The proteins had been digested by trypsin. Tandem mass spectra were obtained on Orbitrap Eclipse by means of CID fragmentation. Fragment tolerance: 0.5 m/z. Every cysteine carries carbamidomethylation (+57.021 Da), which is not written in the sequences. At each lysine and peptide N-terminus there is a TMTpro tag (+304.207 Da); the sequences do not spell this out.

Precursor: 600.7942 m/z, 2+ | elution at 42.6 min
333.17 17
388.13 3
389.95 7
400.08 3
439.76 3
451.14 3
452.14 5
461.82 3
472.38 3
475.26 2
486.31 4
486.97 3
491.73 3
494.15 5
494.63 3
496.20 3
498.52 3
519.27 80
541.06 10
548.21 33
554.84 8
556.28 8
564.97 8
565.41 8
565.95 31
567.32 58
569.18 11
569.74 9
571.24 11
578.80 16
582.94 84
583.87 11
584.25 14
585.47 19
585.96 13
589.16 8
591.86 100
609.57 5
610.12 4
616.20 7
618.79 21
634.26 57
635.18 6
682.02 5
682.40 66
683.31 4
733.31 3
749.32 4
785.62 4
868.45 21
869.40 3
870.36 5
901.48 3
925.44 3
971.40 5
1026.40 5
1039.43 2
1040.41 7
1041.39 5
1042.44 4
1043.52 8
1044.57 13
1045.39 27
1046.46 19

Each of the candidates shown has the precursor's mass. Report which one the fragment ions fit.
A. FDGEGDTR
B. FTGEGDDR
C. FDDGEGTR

C, namely FDDGEGTR. Compare the matched b and y ions: 6 for A, 5 for B and 11 for C.

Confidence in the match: 0.99
Ions assigned: 333.17 = y3, 519.27 = y5, 634.26 = y6, 749.32 = y7, 567.32 = b2, 682.40 = b3, 868.45 = b5, 925.44 = b6, 1026.40 = b7, 616.20 = y6-H2O, 591.86 = precursor-H2O^2, 635.18 = y6 13C, 683.31 = b3 13C, 869.40 = b5 13C